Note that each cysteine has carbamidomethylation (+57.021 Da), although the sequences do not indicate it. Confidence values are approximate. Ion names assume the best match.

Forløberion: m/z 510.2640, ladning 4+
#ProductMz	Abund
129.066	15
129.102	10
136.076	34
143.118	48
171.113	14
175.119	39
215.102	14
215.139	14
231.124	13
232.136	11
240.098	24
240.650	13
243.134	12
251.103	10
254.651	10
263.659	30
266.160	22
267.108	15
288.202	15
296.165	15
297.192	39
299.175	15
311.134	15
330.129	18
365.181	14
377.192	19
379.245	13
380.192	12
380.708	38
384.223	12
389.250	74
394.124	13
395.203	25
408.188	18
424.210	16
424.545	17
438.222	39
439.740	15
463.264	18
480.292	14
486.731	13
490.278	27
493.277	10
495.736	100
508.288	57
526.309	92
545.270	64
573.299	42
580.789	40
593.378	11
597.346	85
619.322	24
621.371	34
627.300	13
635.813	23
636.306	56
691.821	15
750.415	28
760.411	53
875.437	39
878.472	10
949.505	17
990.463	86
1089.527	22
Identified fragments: [(175.12, "y1 +R"), (288.20, "y2 +I"), (389.25, "y3 +T"), (526.31, "y4 +H"), (263.66, "y4^2"), (597.35, "y5 +A"), (299.18, "y5^2"), (760.41, "y6 +Y"), (380.71, "y6^2"), (875.44, "y7 +D"), (438.22, "y7^2"), (990.46, "y8 +D"), (495.74, "y8^2"), (1089.53, "y9 +V"), (545.27, "y9^2"), (580.79, "y10^2 +A"), (266.16, "b2 +KH"), (395.20, "b3 +E"), (508.29, "b4 +I"), (621.37, "b5 +L"), (750.42, "b6 +E"), (878.47, "b7 +Q"), (439.74, "b7^2"), (949.51, "b8 +A"), (486.73, "y8-H2O^2"), (635.81, "y11-H2O^2"), (636.31, "y11-NH3^2"), (377.19, "b3-H2O"), (490.28, "b4-H2O"), (573.30, "b10-H2O^2"), (480.29, "a4"), (593.38, "a5"), (143.12, "int AV-CO"), (171.11, "int AV"), (215.10, "int VD"), (215.14, "int TI"), (243.13, "int EI"), (267.11, "int HE"), (330.13, "int VDD"), (380.19, "int HEI"), (394.12, "int DDY"), (493.28, "int HEIL"), (136.08, "imm. Y")]
Peptide candidates: {"KHEILEQAVDDYAHTIR": "near certain, 99%"}
PTMs: none | Calculated monoisotopic mass: 2037.0280 Da | Explained intensity: 81% | Cleavages seen: 15 of 16 | Neutral mass: 2037.027 Da

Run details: Digest: trypsin. Run on Orbitrap Fusion.